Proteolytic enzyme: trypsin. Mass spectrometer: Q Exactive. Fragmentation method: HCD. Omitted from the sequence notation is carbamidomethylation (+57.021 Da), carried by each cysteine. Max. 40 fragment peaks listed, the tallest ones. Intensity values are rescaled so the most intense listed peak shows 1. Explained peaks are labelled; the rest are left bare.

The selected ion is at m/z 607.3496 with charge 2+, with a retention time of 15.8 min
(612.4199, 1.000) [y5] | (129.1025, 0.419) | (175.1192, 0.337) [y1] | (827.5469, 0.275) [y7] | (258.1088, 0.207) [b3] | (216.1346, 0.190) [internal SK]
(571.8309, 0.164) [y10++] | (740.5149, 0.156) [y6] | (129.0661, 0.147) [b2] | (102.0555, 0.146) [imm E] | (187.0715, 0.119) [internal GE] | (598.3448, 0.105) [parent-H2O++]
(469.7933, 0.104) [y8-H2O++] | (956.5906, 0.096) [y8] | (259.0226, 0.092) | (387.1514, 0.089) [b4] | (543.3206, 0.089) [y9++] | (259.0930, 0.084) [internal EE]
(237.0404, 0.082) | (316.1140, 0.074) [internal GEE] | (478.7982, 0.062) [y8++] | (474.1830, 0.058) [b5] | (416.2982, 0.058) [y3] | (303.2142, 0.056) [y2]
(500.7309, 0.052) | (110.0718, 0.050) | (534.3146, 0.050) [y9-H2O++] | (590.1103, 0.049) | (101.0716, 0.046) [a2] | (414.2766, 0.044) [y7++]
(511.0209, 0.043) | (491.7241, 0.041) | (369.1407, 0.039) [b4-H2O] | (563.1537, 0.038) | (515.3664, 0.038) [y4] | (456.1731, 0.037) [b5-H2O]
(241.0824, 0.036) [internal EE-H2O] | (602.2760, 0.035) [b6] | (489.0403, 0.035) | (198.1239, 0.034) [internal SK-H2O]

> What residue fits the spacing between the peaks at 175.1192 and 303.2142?
It works out to 128.0950, which fits lysine (K) (residue mass 128.0950).

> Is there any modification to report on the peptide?
Nope.

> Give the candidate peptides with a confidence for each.
AGEESKPVLKR
Assignment confidence: almost certain, 99%
Alternatives: none in contention

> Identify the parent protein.
Cation_ATPase_N domain-containing protein (A0A1I8IUH4), residues 323 to 333; number of other genes with the same peptide: 6.

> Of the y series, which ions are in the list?
y1, y2, y3, y4, y5, y6, y7, y8, y9 and y10.

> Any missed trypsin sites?
The count is 1, after K10.